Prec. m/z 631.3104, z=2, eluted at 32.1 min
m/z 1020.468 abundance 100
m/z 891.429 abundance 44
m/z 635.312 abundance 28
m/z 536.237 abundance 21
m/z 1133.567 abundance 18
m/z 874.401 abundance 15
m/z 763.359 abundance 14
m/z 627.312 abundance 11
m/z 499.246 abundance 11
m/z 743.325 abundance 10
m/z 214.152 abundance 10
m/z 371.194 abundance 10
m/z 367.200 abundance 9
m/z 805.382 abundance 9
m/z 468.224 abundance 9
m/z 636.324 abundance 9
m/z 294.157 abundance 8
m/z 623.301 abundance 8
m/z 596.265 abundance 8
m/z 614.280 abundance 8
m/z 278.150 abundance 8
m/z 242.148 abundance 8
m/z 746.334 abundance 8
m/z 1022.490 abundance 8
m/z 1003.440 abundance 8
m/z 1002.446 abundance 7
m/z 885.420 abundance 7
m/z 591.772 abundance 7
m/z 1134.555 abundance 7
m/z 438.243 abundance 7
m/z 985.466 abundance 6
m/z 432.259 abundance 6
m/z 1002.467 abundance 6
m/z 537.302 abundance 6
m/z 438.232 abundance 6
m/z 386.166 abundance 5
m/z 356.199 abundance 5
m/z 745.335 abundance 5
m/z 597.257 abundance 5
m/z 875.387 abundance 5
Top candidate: [Carbamidomethyl]-ALEQQVEEMK
Conf.: 0.85
PTMs: carbamidomethylation on the N-terminus
Mass error: +3.4 ppm
Matched intensity: 67%
Residues the ladder does not order: M9-K10
Matched peaks:
m/z 1020.468 abundance 100 ann y8
m/z 891.429 abundance 44 ann y7
m/z 635.312 abundance 28 ann y5
m/z 536.237 abundance 21 ann y4
m/z 1133.567 abundance 18 ann y9
m/z 874.401 abundance 15 ann y7-NH3
m/z 763.359 abundance 14 ann y6
m/z 627.312 abundance 11 ann b5
m/z 499.246 abundance 11 ann b4
m/z 743.325 abundance 10 ann ?
m/z 214.152 abundance 10 ann a2
m/z 371.194 abundance 10 ann b3
m/z 367.200 abundance 9 ann ?
m/z 805.382 abundance 9 ann ?
m/z 468.224 abundance 9 ann ?
m/z 636.324 abundance 9 ann ?
m/z 294.157 abundance 8 ann ?
m/z 623.301 abundance 8 ann ?
m/z 596.265 abundance 8 ann ?
m/z 614.280 abundance 8 ann ?
m/z 278.150 abundance 8 ann y2
m/z 242.148 abundance 8 ann b2
m/z 746.334 abundance 8 ann y6-NH3
m/z 1022.490 abundance 8 ann ?
m/z 1003.440 abundance 8 ann y8-NH3
m/z 1002.446 abundance 7 ann y8-H2O
m/z 885.420 abundance 7 ann ?
m/z 591.772 abundance 7 ann ?
m/z 1134.555 abundance 7 ann ?
m/z 438.243 abundance 7 ann ?
m/z 985.466 abundance 6 ann ?
m/z 432.259 abundance 6 ann ?
m/z 1002.467 abundance 6 ann ?
m/z 537.302 abundance 6 ann ?
m/z 438.232 abundance 6 ann ?
m/z 386.166 abundance 5 ann internal EQQ
m/z 356.199 abundance 5 ann ?
m/z 745.335 abundance 5 ann ?
m/z 597.257 abundance 5 ann ?
m/z 875.387 abundance 5 ann ?

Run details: organism=Homo sapiens. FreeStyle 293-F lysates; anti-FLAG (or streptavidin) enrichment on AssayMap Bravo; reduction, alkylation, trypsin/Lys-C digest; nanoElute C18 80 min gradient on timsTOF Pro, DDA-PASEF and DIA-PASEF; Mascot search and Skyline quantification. Conditions of this sample: strain: FreeStyle 293-F; material: cells; treatment: vehicle (DMSO); time: 10 min. For digestion, trypsin was used.